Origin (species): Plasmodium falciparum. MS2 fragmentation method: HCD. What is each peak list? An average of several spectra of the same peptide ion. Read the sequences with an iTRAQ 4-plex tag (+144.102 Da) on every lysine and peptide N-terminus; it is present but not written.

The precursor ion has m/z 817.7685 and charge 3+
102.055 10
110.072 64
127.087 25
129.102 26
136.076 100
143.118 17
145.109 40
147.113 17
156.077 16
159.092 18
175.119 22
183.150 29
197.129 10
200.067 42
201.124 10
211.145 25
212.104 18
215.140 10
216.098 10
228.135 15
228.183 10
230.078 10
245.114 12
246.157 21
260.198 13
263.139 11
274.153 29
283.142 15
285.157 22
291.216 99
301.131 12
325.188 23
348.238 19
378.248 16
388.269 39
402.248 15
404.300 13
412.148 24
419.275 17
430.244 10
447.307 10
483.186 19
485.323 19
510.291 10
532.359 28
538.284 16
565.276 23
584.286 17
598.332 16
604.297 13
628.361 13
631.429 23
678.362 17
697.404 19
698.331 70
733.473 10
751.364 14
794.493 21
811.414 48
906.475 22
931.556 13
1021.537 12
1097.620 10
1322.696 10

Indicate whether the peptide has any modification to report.
No modification to report.

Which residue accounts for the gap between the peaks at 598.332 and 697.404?
Measured gap 99.072 versus residue mass 99.068: a match to valine (V).

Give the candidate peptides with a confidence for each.
EPINVFNGDNIYHYVLQK - secure, 99%

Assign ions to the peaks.
102.055 (imm E) | 110.072 (imm H) | 136.076 (imm Y) | 145.109 (cleaved tag) | 246.157 (a1+) | 274.153 (b1+) | 291.216 (y1+) | 325.188 (int PIN) | 402.248 (y2-NH3+) | 419.275 (y2+) | 532.359 (y3+) | 598.332 (b4+) | 631.429 (y4+) | 697.404 (b5+) | 794.493 (y5+) | 931.556 (y6+)

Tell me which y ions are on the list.
y1, y2, y3, y4, y5 and y6.

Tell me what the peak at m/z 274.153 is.
mz=274.153; ion=b1+; description=the first residue (E), charge 1+

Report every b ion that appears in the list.
b1, b4 and b5.